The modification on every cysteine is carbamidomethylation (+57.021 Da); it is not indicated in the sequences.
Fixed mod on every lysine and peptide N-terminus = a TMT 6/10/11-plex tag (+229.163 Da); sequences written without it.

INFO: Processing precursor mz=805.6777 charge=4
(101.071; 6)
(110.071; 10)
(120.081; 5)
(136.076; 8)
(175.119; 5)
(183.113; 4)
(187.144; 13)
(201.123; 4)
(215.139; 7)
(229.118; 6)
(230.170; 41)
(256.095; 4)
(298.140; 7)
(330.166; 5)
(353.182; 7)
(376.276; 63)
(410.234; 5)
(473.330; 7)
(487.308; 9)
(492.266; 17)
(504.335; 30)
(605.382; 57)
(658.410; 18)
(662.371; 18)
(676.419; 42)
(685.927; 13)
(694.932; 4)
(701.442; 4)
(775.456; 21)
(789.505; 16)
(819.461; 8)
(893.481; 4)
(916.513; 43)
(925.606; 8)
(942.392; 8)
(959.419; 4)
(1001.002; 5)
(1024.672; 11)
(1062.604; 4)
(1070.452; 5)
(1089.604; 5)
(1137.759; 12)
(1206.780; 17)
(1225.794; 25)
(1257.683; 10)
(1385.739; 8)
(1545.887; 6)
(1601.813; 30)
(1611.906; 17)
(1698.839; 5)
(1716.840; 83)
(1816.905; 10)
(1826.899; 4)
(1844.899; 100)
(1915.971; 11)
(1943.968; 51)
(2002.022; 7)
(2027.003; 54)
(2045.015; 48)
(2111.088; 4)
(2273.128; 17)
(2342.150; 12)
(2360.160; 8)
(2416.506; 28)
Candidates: {"FDLGLPNRDQTDDQVTIDSALATQK": "99%"}
Monoisotopic mass: 3218.6825 Da | Precursor mass error: -0.2 ppm | Matched intensity: 74% | Source protein: Isocitrate dehydrogenase [NADP], mitochondrial (IDH2, P48735) | Position in protein: 82-106 | Neutral mass: 3218.682 Da | Specificity: one end was not made by the enzyme
Fragment assignments:
101.071 → Q immonium
120.081 → F immonium
183.113 → int(VT-H2O)
187.144 → int(TI-CO)
201.123 → int(VT)
215.139 → int(TI)
229.118 → int(DL)
230.170 → cleaved tag
330.166 → int(TID)
376.276 → y_1
487.308 → y_2-NH3
492.266 → b_2
504.335 → y_2
605.382 → y_3
658.410 → y_4-H2O
662.371 → b_4
676.419 → y_4
775.456 → b_5
789.505 → y_5
1062.604 → y_8
1257.683 → b_9
1385.739 → b_10
1601.813 → b_12
1698.839 → b_13-H2O
1716.840 → b_13
1816.905 → a_14
1826.899 → b_14-H2O
1844.899 → b_14
1915.971 → a_15
1943.968 → b_15
2027.003 → b_16-H2O
2045.015 → b_16
2273.128 → b_18
2342.150 → b_19-H2O
2360.160 → b_19

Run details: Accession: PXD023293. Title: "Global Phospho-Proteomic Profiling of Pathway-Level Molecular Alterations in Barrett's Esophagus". The material is from Homo sapiens. Protein cleavage by trypsin. Instrument of acquisition: Q Exactive HF-X. The software merged each recognised isotope cluster into one peak at charge 1.